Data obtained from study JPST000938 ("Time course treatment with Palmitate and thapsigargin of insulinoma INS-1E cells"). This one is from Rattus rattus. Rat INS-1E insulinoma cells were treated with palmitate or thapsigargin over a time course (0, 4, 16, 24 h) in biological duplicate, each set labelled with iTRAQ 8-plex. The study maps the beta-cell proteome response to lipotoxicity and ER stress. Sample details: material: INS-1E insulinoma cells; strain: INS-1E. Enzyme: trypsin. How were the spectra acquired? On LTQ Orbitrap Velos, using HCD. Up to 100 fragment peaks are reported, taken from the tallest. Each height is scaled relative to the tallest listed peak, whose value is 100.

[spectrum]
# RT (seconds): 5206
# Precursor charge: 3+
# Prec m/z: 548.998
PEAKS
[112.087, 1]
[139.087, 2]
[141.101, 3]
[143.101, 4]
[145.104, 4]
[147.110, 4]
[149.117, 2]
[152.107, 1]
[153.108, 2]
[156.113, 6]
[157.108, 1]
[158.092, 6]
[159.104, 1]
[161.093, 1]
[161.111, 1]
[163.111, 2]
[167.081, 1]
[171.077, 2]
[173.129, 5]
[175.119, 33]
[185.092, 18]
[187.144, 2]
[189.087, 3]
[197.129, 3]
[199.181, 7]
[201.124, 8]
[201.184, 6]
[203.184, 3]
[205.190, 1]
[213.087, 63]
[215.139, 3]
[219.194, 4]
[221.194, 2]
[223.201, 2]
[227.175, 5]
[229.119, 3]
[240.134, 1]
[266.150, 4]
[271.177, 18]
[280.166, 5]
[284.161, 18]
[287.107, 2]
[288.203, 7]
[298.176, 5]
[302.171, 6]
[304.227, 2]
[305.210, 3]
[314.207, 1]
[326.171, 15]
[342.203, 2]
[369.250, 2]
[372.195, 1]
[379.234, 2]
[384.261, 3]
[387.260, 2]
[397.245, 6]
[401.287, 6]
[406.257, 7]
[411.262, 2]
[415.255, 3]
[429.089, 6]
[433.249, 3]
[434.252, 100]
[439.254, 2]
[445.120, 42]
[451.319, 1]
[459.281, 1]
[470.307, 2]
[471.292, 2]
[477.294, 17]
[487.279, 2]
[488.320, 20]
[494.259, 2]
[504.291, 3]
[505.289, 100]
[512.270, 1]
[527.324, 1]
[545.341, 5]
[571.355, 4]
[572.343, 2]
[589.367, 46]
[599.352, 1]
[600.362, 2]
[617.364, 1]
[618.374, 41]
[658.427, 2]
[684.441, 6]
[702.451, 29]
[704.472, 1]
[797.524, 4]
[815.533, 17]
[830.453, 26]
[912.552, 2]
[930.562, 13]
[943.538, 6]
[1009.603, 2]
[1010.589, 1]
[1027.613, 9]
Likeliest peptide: [+304.2054]-EALPDILTSIIR
Conf.: firm, 99%
Alternative assignments: none
Mods: an iTRAQ 8-plex tag on the N-terminus; Calculated mass: 1643.9765 Da; Backbone bonds with an ion: 11 of 11; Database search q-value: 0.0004; Neutral mass: 1643.972 Da; Order not fixed by the main ion series: none
Fragment annotation:
175.119: y1 +R
288.203: y2 +I
401.287: y3 +I
488.320: y4 +S
589.367: y5 +T
702.451: y6 +L
815.533: y7 +I
930.562: y8 +D
1027.613: y9 +P
434.252: b1 +[+304.2054]-E
505.289: b2 +A
618.374: b3 +L
830.453: b5 +PD
943.538: b6 +I
157.108: y1-H2O
158.092: y1-NH3
271.177: y2-NH3
384.261: y3-NH3
470.307: y4-H2O
471.292: y4-NH3
571.355: y5-H2O
572.343: y5-NH3
684.441: y6-H2O
797.524: y7-H2O
912.552: y8-H2O
1009.603: y9-H2O
1010.589: y9-NH3
487.279: b2-H2O
600.362: b3-H2O
406.257: a1
477.294: a2
161.093: int(TS-CO)
171.077: int(TS-H2O)
173.129: int(SI-CO)
185.092: int(PD-CO)
187.144: int(LT-CO)
189.087: int(TS)
197.129: int(LT-H2O)
199.181: int(IL-CO)
201.124: int(SI)
213.087: int(PD)
215.139: int(LT)
227.175: int(IL)
229.119: int(DI)
284.161: int(LTS-H2O)
302.171: int(LTS)
314.207: int(SII)
326.171: int(LPD)
342.203: int(DIL)
415.255: int(ILTS)
439.254: int(LPDI)
112.087: Imm-R-NH3
305.210: intact tag